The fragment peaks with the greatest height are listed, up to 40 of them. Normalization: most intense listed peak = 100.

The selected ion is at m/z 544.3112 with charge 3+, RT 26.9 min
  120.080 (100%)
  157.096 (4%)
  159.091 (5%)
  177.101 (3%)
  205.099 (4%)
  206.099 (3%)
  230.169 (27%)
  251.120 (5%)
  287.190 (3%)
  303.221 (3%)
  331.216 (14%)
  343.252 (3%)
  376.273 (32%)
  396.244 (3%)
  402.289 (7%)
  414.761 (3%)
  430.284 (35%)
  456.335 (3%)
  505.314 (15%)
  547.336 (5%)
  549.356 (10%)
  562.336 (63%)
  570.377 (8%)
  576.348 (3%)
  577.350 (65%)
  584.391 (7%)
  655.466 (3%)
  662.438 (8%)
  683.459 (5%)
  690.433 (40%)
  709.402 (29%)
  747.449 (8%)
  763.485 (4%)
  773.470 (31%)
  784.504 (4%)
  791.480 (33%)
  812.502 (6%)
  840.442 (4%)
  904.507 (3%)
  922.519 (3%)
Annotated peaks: 376.273 y1, 505.314 y2, 562.336 y3, 709.402 y4, 840.442 y5, 331.216 b1, 430.284 b2, 577.350 b3, 690.433 b4, 791.480 b5, 922.519 b6, 773.470 b5-18, 904.507 b6-18, 303.221 a1, 402.289 a2, 549.356 a3, 662.438 a4, 763.485 a5, 120.080 imm(F), 230.169 intact tag
Putative peptide: [TMT6plex]-TVFLTMFGEK[TMT6plex], probability 0.99
Modified residues: a TMT 6/10/11-plex tag on the N-terminus and a TMT 6/10/11-plex tag on K10
Molecular formula: C71[13C]8H125N13[15N]2O19S
Calculated mass: 1629.9206 Da
Precursor mass error: -5.4 ppm
Explained intensity: 86%
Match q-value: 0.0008
Observed mass: 1629.912 Da
Cleavage: one end was not made by the enzyme
Residues the ladder does not order: none

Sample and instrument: They suggest casein labelled with tandem mass tags (TMT) and measured in four runs, possibly as a method or standard test. The proteins had been digested by trypsin. How were the ions fragmented? By HCD.